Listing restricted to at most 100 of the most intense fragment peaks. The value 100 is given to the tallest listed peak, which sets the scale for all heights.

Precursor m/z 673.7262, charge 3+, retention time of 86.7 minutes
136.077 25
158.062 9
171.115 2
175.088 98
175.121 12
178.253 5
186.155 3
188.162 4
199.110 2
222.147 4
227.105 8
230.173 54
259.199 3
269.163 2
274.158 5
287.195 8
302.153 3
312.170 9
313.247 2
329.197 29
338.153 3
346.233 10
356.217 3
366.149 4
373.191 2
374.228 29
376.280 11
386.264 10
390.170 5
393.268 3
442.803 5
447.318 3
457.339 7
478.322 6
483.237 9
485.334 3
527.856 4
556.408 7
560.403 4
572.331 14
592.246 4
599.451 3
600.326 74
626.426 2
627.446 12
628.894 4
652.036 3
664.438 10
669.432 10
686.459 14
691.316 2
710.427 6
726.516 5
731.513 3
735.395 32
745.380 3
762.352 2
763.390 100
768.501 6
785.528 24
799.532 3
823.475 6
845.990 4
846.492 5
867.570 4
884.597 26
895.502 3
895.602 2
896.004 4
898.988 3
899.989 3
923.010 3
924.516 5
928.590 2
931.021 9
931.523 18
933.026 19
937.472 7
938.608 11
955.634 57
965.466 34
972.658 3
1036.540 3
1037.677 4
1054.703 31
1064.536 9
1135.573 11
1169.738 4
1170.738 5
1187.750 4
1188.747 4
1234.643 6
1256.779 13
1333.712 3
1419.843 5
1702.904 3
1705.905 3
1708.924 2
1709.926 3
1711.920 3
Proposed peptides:
  (tmt)-GSPEYW(ox)VAVVK(tmt)PGR: 0.90
PTMs: a TMT 6/10/11-plex tag on the N-terminus, oxidation on W6 and a TMT 6/10/11-plex tag on K11
Chemical formula: C88[13C]8H149N21[15N]2O24
Calculated mass: 2018.1355 Da
Precursor mass error: +10.5 ppm
Matched intensity: 73%
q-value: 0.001
From protein: Large ribosomal subunit protein uL16 (rplP, B8G1X3)
Taxon: Desulfitobacterium hafniense
Measured neutral mass: 2018.157 Da
Residues the ladder does not order: P3-E4, P12-G13
Peak identities: 175.121 (y1), 329.197 (y3), 686.459 (y4), 785.528 (y5), 393.268 (y5++), 884.597 (y6), 442.803 (y6++), 955.634 (y7), 478.322 (y7++), 1054.703 (y8), 527.856 (y8++), 1256.779 (y9), 628.894 (y9++), 1419.843 (y10), 710.427 (y10++), 823.475 (y12++), 287.195 (b1), 374.228 (b2), 600.326 (b4), 763.390 (b5), 965.466 (b6), 1064.536 (b7), 1135.573 (b8), 1234.643 (b9), 1333.712 (b10), 845.990 (b11++), 312.170 (y3-NH3), 669.432 (y4-NH3), 768.501 (y5-NH3), 867.570 (y6-NH3), 938.608 (y7-NH3), 1037.677 (y8-NH3), 356.217 (b2-H2O), 745.380 (b5-H2O), 259.199 (a1), 346.233 (a2), 572.331 (a4), 735.395 (a5), 937.472 (a6), 1036.540 (a7), 171.115 (internal VA), 199.110 (internal PE-CO), 227.105 (internal PE), 274.158 (internal W(ox)V-CO), 302.153 (internal W(ox)V), 338.153 (internal YW(ox)-CO), 366.149 (internal YW(ox)), 373.191 (internal W(ox)VA), 390.170 (internal PEY), 457.339 (internal VK(tmt)), 556.408 (internal VVK(tmt)), 592.246 (internal PEYW(ox)), 627.446 (internal AVVK(tmt)), 691.316 (internal PEYW(ox)V), 762.352 (internal PEYW(ox)VA), 136.077 (immonium Y), 230.173 (tag ion), 846.492 (b11++ M+1)

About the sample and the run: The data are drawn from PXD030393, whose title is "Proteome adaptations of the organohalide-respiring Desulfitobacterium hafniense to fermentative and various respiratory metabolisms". The sample under study is from Desulfitobacterium hafniense DCB-2. Experimental condition: strain: DCB-2; material: cells; extract: OFF-Gel peptide fraction; fraction: 12. Protein cleavage by trypsin. The fragmentation method was HCD, and the measurements were made on Orbitrap Fusion Lumos.